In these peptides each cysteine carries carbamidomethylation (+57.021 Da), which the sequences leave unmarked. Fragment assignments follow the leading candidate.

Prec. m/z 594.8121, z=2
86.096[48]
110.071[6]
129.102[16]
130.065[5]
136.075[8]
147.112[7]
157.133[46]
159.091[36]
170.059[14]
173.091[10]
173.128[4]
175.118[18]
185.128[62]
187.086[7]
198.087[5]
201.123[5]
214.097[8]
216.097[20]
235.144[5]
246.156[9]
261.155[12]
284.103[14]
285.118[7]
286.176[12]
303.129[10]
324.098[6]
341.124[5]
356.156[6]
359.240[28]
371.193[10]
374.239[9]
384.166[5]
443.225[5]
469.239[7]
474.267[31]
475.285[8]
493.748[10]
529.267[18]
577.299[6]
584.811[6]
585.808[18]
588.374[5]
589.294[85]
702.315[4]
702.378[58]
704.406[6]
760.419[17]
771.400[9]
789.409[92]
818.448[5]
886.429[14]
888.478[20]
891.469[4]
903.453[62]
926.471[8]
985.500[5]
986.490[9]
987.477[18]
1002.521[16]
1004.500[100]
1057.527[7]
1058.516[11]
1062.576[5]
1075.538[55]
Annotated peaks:
175.12 y_1 +R
246.16 y_2 +A
359.24 y_3 +L
474.27 y_4 +D
589.29 y_5 +D
702.38 y_6 +I
789.41 y_7 +S
903.45 y_8 +N
1004.50 y_9 +T
1075.54 y_10 +A
185.13 b_2 +IA
286.18 b_3 +T
771.40 y_7-H2O
886.43 y_8-NH3
443.23 y_8-H2O++
986.49 y_9-H2O
987.48 y_9-NH3
493.75 y_9-H2O++
1057.53 y_10-H2O
1058.52 y_10-NH3
529.27 y_10-H2O++
469.24 b_5-H2O
157.13 a_2
585.81 parent-H2O++
173.09 AT internal
173.13 SI-CO internal
198.09 TN-H2O internal
201.12 SI internal
216.10 TN internal
285.12 TNS-H2O internal
303.13 TNS internal
86.10 immonium L/I
Sequence: IATNSIDDLAR
Estimated probability: 0.99
Other candidates: nothing close
Elemental formula: C49H85N15O19; Precursor mass error: -4.2 ppm; Intensity explained: 75%; Observed mass: 1187.610 Da; Order taken from the database: none

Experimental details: Sample from Prevotella intermedia ATCC 25611 = DSM 20706. Recorded for this sample: strain: ATCC 25611. The protein sample was treated with trypsin for digestion. Spectrometer: Orbitrap Fusion Lumos.